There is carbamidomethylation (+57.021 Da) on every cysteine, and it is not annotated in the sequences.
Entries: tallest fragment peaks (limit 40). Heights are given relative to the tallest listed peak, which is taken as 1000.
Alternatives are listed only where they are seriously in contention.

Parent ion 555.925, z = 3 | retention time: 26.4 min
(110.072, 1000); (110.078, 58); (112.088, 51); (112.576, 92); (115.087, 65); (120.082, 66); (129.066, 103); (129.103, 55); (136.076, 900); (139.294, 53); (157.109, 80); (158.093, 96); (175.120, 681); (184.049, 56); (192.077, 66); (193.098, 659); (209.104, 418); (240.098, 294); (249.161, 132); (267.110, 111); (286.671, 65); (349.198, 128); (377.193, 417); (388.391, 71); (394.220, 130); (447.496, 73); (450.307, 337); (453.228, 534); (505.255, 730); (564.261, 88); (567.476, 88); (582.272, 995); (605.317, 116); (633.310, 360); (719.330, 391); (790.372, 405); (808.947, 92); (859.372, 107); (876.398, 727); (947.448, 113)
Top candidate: RGYQQQDAHEFMR, almost certain
Calculated monoisotopic mass: 1664.7478 Da
Explained intensity: 77%
Cleavages seen: 8 of 12
Protein match: Ubiquitin carboxyl-terminal hydrolase 3 (USP3, Q9Y6I4)
Taxon: Homo sapiens
Identified fragments:
(110.072, 1000) Imm-H; (110.078, 58) unknown; (112.088, 51) Imm-R-NH3; (112.576, 92) unknown; (115.087, 65) unknown; (120.082, 66) Imm-F; (129.066, 103) unknown; (129.103, 55) unknown; (136.076, 900) Imm-Y; (139.294, 53) unknown; (157.109, 80) y1-H2O; (158.093, 96) y1-NH3; (175.120, 681) y1; (184.049, 56) unknown; (192.077, 66) unknown; (193.098, 659) unknown; (209.104, 418) int AH; (240.098, 294) unknown; (249.161, 132) unknown; (267.110, 111) int HE; (286.671, 65) unknown; (349.198, 128) a3; (377.193, 417) b3; (388.391, 71) unknown; (394.220, 130) unknown; (447.496, 73) unknown; (450.307, 337) unknown; (453.228, 534) y3; (505.255, 730) b4; (564.261, 88) y4-H2O; (567.476, 88) unknown; (582.272, 995) y4; (605.317, 116) a5; (633.310, 360) b5; (719.330, 391) y5; (790.372, 405) y6; (808.947, 92) unknown; (859.372, 107) b7-NH3; (876.398, 727) b7; (947.448, 113) b8

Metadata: The biological source of the sample is Homo sapiens. Ions fragmented via HCD.